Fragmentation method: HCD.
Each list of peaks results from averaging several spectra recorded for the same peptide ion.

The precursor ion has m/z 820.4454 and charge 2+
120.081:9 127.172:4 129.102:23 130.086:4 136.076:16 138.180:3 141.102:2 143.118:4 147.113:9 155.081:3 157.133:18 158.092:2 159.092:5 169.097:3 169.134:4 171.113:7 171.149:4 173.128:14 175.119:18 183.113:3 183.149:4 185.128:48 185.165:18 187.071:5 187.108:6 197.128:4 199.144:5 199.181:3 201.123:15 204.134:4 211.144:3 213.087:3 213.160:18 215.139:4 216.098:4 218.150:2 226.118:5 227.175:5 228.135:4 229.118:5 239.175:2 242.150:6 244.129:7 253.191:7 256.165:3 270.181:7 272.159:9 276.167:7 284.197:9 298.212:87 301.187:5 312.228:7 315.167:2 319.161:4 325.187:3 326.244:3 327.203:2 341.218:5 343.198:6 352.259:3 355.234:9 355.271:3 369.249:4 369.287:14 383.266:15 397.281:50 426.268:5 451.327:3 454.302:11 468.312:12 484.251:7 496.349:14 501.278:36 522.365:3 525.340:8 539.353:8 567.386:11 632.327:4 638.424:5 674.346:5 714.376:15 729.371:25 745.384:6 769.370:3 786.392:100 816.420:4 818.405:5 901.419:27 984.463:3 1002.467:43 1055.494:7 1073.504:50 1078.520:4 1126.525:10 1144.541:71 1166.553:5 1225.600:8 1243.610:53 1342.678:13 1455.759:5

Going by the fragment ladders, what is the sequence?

For the precursor at m/z 820.4454 in charge state 2+, the neutral mass is 1638.876 Da.

Reading the y ions from the C-terminus, with water plus a proton (19.018) as the start:
y1 175.119: +156.101 = R
y2 276.167: +101.048 = T
y4 501.278: +225.111 = possibly P + Q (order not shown)
y6 729.371: +228.093 = possibly D + L/I, or E + V, or M + P, or N + N (order not shown)
y7 786.392: +57.021 = G
y8 901.419: +115.027 = D
y9 1002.467: +101.048 = T
y10 1073.504: +71.037 = A
y11 1144.541: +71.037 = A
y12 1243.610: +99.069 = V
y13 1342.678: +99.068 = V
y14 1455.759: +113.081 = L/I
End of the y ladder to MH+: 184.12 = possibly A + L/I (order not shown)

The b series goes from the N-terminus, and its starting value is a proton (1.007):
b2 185.128: +184.121 = possibly A + L/I (order not shown)
b3 298.212: +113.084 = L/I
b4 397.281: +99.069 = V
b5 496.349: +99.068 = V
b6 567.386: +71.037 = A
b7 638.424: +71.038 = A

Together the steps give [184.121 Da]LVVAATDG[228.093 Da][225.111 Da]TR, with each open stretch written as its mass. I and L are not distinguished.

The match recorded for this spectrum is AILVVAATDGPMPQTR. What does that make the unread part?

AI accounts for the 184.121 gap (calc. 184.121).
PM accounts for the 228.093 gap (calc. 228.093).
PQ accounts for the 225.111 gap (calc. 225.111).
Peptide mass: 1638.876 Da (calculated).

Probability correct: 0.99
Identified fragments: 786.392 y7, 298.212 b3, 1144.541 y11, 1243.610 y12, 397.281 b4, 1073.504 y10, 185.128 b2, 1002.467 y9, 501.278 y4, 901.419 y8, 729.371 y6, 175.119 y1, 157.133 a2, 213.160 int LV, 185.165 int LV-CO, 383.266 int LVVA, 369.287 a4, 496.349 b5, 1342.678 y13, 567.386 b6, 1126.525 y11-H2O, 1225.600 y12-H2O, 312.228 int LVV, 1055.494 y10-H2O, 276.167 y2, 171.113 int VA, 484.251 y4-NH3, 270.181 int VVA, 244.129 int AAT, 343.198 int VAAT, 242.150 int VAA, 226.118 int PQ, 638.424 b7, 199.144 int VV, 227.175 int IL, 341.218 int VVAA, 1455.759 y14, 143.118 int VA-CO, 171.149 int VV-CO, 326.244 int ILV, 984.463 y9-H2O, 769.370 y7-NH3, 199.181 int IL-CO, 155.081 int GP, 158.092 y1-NH3